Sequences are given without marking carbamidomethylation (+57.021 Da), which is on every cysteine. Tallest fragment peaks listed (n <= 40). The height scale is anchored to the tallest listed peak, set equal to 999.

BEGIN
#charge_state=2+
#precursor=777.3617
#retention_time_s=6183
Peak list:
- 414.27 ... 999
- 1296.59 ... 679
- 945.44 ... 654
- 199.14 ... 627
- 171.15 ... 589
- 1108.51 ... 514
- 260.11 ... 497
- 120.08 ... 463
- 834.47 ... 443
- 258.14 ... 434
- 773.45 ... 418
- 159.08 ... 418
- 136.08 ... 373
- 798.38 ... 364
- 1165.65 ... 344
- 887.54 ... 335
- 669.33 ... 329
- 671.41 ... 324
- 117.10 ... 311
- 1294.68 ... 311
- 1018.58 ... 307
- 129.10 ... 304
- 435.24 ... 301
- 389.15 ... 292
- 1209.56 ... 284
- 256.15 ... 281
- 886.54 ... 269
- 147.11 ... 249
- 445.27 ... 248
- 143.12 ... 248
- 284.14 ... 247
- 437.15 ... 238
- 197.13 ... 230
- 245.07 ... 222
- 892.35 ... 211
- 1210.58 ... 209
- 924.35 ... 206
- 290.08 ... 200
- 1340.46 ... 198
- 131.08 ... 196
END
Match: SAVSTYFESFPYR
Conf.: strong
Molecular formula: C73H100N16O22
Calculated mass: 1552.7198 Da
Intensity explained: 35%
Bond coverage: 8 of 12
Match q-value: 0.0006
Measured neutral mass: 1552.709 Da
Peptide ends: one end was not made by the enzyme
Order not shown by the fragments: S1-A2, S9-F10, P11-R13
Fragment assignments:
120.08 → Imm-F
131.08 → a2
136.08 → Imm-Y
159.08 → b2
258.14 → b3
435.24 → y3
669.33 → y5
798.38 → y6
945.44 → y7
1108.51 → y8
1209.56 → y9
1296.59 → y10

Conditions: Proteins were digested with trypsin. The experiment used HCD for fragmentation.